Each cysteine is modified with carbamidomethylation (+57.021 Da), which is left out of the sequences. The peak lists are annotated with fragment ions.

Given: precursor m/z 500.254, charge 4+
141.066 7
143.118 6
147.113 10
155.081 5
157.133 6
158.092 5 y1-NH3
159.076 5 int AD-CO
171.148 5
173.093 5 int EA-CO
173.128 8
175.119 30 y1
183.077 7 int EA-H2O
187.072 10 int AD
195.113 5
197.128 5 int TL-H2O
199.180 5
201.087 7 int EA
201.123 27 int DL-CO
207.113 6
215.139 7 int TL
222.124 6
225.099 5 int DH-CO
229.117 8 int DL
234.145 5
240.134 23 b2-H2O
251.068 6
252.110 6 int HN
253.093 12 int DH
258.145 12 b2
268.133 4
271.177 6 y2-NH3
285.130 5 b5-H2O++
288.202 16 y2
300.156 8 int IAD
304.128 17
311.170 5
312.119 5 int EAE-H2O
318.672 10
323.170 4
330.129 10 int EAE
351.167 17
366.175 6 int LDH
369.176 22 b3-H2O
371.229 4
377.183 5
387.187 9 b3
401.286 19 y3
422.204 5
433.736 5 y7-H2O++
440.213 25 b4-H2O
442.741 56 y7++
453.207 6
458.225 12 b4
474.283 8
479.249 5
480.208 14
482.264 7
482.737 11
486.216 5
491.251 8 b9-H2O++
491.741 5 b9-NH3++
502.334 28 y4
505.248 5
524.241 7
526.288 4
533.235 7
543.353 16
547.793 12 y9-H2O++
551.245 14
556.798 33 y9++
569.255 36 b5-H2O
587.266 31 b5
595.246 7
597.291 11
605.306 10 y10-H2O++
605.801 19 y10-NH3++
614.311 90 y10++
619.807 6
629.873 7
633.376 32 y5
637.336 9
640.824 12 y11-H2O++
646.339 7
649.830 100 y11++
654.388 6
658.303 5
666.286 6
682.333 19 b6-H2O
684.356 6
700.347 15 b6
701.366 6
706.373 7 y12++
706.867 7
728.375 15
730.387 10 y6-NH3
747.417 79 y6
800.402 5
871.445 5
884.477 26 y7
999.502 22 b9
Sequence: EKEAEIADLDHNMTLLR, high, 99%
Modifications: none
Intensity explained: 73%
Bonds covered: 15 of 16
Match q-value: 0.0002
Observed mass: 1996.987 Da

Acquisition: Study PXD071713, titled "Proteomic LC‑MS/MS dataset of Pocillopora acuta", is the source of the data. Sample source (organism): Pocillopora acuta. The study asks which coral proteins change at the onset of metamorphosis, from swimming planula to the metamorphosis-committed settler (stage 4). Pools of larvae from distinct brooding Pocillopora acuta parent colonies were sampled at both stages to consider maternal carry-over effects. Recorded for this sample: material: whole larvae (pool of 10); time: planula larva. Digest: trypsin. Which instrument and fragmentation? Q Exactive HF and HCD.